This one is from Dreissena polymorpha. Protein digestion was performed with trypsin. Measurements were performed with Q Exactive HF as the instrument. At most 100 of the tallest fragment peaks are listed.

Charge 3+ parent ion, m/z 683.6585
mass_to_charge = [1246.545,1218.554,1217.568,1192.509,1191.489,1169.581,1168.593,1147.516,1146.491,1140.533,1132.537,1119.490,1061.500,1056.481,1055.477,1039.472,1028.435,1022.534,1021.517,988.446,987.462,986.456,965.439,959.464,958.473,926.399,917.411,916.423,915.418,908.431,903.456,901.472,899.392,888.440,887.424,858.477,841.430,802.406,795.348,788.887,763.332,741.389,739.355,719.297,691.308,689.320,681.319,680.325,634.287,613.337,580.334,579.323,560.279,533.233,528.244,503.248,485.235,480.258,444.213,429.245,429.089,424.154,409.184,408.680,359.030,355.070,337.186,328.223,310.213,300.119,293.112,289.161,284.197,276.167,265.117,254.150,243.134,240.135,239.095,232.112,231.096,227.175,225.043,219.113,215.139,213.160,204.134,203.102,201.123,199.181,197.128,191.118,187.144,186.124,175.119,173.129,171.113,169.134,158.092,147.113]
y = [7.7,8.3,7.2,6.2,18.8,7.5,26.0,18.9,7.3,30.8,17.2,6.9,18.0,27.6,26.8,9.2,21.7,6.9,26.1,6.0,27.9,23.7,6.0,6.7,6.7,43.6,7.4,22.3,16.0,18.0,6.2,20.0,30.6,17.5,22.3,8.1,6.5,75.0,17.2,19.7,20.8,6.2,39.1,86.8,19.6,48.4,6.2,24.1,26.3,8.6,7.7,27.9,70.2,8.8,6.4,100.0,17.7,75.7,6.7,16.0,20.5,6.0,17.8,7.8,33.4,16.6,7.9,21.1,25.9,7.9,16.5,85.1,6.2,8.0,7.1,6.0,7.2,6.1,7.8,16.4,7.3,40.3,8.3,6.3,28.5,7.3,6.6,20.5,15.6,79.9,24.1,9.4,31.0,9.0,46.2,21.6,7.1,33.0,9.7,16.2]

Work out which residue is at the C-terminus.
Arginine (R).

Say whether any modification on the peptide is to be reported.
Yes, modified as follows: carbamidomethylation on C11 and carbamidomethylation on C12.

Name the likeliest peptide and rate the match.
GKMVLTEVYEC[+57.0215]C[+57.0215]VGFTR - almost certain, 99%

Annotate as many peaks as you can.
y1+ = 175.119, y2+ = 276.167, y4+ = 480.258, y5+ = 579.323, y6+ = 739.355, y7+ = 899.392, y8+ = 1028.435, y9+ = 1191.489, b2+ = 186.124, b8+ = 858.477, y1-NH3+ = 158.092, y16-H2O++ = 987.462, b6-NH3+ = 613.337, b7-H2O+ = 741.389

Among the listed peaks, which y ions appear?
y1, y2, y4, y5, y6, y7, y8 and y9.